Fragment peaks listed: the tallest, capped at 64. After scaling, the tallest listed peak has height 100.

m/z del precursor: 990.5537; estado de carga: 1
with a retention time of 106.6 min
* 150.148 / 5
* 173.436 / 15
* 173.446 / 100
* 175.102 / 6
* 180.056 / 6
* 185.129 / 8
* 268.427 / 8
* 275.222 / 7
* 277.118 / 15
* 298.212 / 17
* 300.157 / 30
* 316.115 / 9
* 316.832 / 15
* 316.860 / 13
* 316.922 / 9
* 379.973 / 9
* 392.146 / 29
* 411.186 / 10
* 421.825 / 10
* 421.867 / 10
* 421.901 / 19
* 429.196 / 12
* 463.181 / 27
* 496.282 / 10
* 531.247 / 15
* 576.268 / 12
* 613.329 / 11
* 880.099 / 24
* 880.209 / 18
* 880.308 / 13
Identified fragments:
- 277.118: b2
- 392.146: b3
- 463.181: b4
- 576.268: b5
First choice: FEDALLAIV
Estimated probability: 0.98
Runners-up: none found
Molecular formula: C47H75N9O14 | Matched intensity: 17% | Backbone bonds with an ion: 4 of 8 | Organism: Homo sapiens | Observed mass: 989.546 Da | Residues the ladder does not order: F1-E2, L6-V9

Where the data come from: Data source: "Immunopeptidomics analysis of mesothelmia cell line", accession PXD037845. Origin (species): Homo sapiens. These peptides were analyzed without prior protease digestion. Tandem mass spectra were obtained on Orbitrap Fusion.